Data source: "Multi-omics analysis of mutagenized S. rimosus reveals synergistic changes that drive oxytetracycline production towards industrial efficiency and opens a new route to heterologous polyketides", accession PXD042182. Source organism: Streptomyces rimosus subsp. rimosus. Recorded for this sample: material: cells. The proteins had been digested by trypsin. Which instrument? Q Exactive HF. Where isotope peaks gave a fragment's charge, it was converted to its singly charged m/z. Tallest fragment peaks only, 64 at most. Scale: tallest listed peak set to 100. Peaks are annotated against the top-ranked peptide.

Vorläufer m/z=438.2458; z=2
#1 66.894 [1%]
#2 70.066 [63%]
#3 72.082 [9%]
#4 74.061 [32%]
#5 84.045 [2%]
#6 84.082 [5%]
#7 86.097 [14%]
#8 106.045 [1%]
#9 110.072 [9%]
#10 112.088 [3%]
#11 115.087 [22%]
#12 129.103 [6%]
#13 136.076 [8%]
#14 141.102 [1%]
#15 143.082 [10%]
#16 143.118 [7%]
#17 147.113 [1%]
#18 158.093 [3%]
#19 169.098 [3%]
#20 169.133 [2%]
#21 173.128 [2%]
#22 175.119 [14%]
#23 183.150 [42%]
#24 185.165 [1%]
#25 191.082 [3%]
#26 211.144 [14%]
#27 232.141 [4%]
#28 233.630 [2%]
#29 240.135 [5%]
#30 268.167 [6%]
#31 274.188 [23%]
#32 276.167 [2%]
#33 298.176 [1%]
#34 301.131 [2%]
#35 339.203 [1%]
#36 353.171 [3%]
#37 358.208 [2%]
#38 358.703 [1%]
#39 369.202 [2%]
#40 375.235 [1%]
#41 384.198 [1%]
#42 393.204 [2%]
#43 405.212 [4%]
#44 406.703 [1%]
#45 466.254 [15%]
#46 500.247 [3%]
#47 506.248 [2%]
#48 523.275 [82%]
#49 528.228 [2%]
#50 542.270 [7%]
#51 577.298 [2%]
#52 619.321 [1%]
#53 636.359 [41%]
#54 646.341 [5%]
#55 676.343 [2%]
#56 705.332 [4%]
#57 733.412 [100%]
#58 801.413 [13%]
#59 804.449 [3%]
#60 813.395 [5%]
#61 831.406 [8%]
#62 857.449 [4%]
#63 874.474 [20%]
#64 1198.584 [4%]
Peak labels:
y1 +R: 175.119
y2 +G: 232.141
y3 +H: 369.202
y4 +P: 466.254
y4++: 233.630
y5 +G: 523.275
y6 +L: 636.359
y7 +P: 733.412
y8 +A: 804.449
b2 +AA: 143.082
b3 +P: 240.135
y1-NH3: 158.093
y5-NH3: 506.248
a2: 115.087
internal-AP-CO: 141.102
internal-AP: 169.098
internal-PL-CO: 183.150
internal-PL: 211.144
internal-PLG: 268.167
internal-APLG: 339.203
immonium P: 70.066
immonium L/I: 86.097
immonium H: 110.072
immonium R-NH3: 112.088
Ranked matches:
- AAPLGPHGR (near certain)
Modifications: none
Precursor mass error: -0.3 ppm
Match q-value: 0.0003
Protein: Fatty acyl-CoA reductase (acr2, A0ABY3YXS5)
Protein positions: 328-336
Species: Streptomyces rimosus
Observed mass: 874.477 Da